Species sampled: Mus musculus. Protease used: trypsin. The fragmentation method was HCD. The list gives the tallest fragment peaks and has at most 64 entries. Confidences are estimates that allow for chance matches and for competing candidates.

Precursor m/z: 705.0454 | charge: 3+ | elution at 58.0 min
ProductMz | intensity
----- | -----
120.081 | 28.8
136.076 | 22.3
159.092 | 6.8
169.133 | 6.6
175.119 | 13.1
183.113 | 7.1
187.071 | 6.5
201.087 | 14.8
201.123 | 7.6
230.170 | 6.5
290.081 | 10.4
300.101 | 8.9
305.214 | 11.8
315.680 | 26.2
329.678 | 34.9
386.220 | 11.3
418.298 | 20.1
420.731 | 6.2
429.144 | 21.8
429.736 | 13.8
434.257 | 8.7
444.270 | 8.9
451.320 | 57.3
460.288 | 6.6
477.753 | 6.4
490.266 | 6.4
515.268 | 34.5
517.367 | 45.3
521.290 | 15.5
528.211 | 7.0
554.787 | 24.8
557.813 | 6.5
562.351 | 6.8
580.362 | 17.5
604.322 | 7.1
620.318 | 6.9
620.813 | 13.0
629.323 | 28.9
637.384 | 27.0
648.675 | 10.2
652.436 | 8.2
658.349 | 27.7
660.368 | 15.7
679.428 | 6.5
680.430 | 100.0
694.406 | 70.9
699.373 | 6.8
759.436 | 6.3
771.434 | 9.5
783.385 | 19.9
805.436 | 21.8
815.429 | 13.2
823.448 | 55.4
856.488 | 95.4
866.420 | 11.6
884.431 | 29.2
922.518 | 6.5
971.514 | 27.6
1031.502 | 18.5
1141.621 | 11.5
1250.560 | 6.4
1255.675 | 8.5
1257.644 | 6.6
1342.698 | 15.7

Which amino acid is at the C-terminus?
That is arginine (R).

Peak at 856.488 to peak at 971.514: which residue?
The spacing of 115.026 matches aspartate (D), whose residue mass is 115.027.

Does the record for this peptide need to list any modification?
Yes. The peptide carries the following: a TMTpro tag on the N-terminus.

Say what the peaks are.
| m/z | ion |
|---|---|
| 175.119 | y1 +R |
| 460.288 | y4 +TAI |
| 660.368 | y6 +AE |
| 759.436 | y7 +V |
| 856.488 | y8 +P |
| 971.514 | y9 +D |
| 1141.621 | y11 +GL |
| 1255.675 | y12 +N |
| 1342.698 | y13 +S |
| 434.257 | b1 +[+304.2071]-E |
| 521.290 | b2 +S |
| 658.349 | b3 +H |
| 329.678 | b3++ |
| 771.434 | b4 +L |
| 386.220 | b4++ |
| 429.736 | b5++ +S |
| 515.268 | b7++ +NG |
| 1257.644 | b9 +LD |
| 629.323 | b9++ |
| 420.731 | b5-H2O++ |
| 477.753 | b6-H2O++ |
| 620.318 | b9-H2O++ |
| 620.813 | b9-NH3++ |
| 699.373 | p-NH3+++ |
| 305.214 | cleaved tag |

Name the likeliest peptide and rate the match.
[+304.2071]-ESHLSNGLDPVAETAIR (prob. 0.99)

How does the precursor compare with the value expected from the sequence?
Compared with the calculated m/z (705.0451), the error amounts to +0.4 ppm.

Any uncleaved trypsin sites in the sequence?
It has none.

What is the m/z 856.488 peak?
m/z 856.488, ion y8, the last 8 residues (PVAETAIR), charge 1+.